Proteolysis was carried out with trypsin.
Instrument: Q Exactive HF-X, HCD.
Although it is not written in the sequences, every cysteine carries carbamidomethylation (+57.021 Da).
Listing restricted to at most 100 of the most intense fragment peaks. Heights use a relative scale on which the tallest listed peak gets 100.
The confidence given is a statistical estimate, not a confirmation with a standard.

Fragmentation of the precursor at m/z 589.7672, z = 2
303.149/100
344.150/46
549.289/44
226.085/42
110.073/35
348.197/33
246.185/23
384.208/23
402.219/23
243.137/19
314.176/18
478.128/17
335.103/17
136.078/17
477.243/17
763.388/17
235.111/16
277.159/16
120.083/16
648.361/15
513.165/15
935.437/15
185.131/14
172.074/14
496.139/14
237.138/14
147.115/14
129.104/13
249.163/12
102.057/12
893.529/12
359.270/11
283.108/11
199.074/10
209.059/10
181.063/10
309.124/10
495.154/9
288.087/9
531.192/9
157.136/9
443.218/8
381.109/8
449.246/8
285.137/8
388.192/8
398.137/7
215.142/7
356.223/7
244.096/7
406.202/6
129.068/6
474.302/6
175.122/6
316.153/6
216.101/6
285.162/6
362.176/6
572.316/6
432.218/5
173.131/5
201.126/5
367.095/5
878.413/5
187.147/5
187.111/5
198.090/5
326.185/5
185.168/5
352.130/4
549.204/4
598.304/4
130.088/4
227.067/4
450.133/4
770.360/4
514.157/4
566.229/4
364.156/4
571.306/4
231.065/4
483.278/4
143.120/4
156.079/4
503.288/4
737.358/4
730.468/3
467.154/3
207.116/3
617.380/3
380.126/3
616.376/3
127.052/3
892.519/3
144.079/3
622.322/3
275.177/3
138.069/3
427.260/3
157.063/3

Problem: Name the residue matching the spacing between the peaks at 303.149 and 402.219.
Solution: A residue mass of 99.068, that of valine (V), matches the observed gap of 99.070.

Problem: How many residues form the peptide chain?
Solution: 10 amino acid residues.

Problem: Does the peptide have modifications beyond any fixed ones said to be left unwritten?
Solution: No modifications to list.

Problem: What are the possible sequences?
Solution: ENGDDVFVHF
Posterior probability: 0.99

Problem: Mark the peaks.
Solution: 102.06 -> a1; 110.07 -> imm H; 120.08 -> imm F; 216.10 -> a2; 226.09 -> b2-H2O; 227.07 -> b2-NH3; 244.10 -> b2; 283.11 -> b3-H2O; 285.14 -> y2-H2O; 288.09 -> int. GDD; 303.15 -> y2; 362.18 -> int. DVF; 384.21 -> y3-H2O; 398.14 -> b4-H2O; 402.22 -> y3; 483.28 -> int. VFVH; 513.17 -> b5-H2O; 549.29 -> y4; 648.36 -> y5; 763.39 -> y6; 878.41 -> y7; 935.44 -> y8

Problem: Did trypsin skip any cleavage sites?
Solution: Count: 0.